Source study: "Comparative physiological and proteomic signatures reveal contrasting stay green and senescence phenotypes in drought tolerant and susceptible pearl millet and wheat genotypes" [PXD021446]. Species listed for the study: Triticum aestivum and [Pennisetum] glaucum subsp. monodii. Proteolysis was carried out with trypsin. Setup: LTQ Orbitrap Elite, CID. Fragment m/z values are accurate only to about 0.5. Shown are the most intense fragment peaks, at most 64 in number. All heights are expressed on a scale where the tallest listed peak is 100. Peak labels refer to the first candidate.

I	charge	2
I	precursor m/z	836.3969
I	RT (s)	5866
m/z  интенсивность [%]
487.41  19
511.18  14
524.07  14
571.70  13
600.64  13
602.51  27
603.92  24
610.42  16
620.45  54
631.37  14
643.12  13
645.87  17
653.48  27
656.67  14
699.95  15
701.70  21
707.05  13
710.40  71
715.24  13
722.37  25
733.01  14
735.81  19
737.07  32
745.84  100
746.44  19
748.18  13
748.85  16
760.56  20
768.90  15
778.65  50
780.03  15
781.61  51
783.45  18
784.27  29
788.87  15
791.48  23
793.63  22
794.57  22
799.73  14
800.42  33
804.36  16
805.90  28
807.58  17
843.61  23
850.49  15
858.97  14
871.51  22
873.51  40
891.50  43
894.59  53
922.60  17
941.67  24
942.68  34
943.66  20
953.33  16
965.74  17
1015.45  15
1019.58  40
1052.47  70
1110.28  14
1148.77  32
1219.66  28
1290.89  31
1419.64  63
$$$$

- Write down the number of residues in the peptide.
  It contains 16 residues.

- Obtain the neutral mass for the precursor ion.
  First m/z − 1.00728, then × 2: 1670.779 Da.

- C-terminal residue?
  Y, that is, tyrosine.

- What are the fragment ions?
  653.48 y6
781.61 y7 +Q
894.59 y8 +L
965.74 y9 +A
1052.47 y10 +S
620.45 b6
778.65 b8 +SA
891.50 b9 +L
1019.58 b10 +Q
1148.77 b11 +E
1219.66 b12 +A
1290.89 b13 +A
1419.64 b14 +E
602.51 b6-H2O
760.56 b8-H2O
873.51 b9-H2O

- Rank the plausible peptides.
  FQSSAVSALQEAAEAY (confidence 99%)